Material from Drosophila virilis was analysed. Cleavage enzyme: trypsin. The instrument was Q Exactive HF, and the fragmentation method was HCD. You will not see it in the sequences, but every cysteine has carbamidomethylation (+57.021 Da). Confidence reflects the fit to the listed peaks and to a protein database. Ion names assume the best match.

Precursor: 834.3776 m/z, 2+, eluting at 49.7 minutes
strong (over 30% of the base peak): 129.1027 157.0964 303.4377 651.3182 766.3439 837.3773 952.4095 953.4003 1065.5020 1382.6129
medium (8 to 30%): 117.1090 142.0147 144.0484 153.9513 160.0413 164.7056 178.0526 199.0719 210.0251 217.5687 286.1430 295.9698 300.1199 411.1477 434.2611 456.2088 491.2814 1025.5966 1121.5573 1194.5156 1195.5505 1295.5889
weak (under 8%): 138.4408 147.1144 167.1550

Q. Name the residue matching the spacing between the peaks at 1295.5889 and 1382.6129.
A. Gap of 87.0240 observed, consistent with residue mass 87.0320 for serine (S).

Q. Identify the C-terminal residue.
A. That is lysine (K).

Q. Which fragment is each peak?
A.
- 147.1144: y1
- 434.2611: y4
- 491.2814: y5
- 651.3182: y6
- 766.3439: y7
- 837.3773: y8
- 952.4095: y9
- 1065.5020: y10
- 1194.5156: y11
- 1295.5889: y12
- 1382.6129: y13
- 157.0964: b2
- 286.1430: b3
- 456.2088: b5-H2O
- 129.1027: a2

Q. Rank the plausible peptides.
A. GVESTELDADCGSSIK [confident]

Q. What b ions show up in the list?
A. b2 and b3.

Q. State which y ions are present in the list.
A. y1, y4, y5, y6, y7, y8, y9, y10, y11, y12 and y13.

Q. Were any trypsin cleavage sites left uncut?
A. No site was missed.

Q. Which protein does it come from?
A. Msl-2, isoform A (Dvir\msl-2, B4LSG7), residues 709 to 724; it is shared, with other genes numbering 1.